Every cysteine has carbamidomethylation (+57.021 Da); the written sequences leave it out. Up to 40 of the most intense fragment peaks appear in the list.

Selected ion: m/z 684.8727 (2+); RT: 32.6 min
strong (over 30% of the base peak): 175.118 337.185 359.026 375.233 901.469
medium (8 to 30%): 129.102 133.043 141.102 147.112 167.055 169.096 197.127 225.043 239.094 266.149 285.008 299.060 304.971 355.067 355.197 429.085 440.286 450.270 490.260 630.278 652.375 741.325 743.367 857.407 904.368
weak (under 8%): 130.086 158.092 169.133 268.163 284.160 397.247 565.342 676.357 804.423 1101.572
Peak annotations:
129.102  y1-H2O
130.086  y1-NH3
141.102  a2
147.112  y1
169.096  b2
266.149  int PVS-H2O
268.163  b3
284.160  int PVS
337.185  b4-H2O
355.197  b4
450.270  b5-H2O
565.342  b6
676.357  y6
804.423  y7
901.469  y8
1101.572  y10
Interpretation: APVSIPQQSQSVK (99%)
Modified residues: none
Calculated mass: 1367.7409 Da
Error: -7.3 ppm
Intensity explained: 40%
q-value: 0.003
Neutral mass: 1367.731 Da

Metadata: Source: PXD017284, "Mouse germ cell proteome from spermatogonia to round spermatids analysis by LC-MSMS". This sample is of Mus musculus origin. Experimental condition: material: male germ cells; fraction: fraction 3. Proteins were cut into peptides with trypsin. Acquisition details: instrument Q Exactive HF, fragmentation HCD.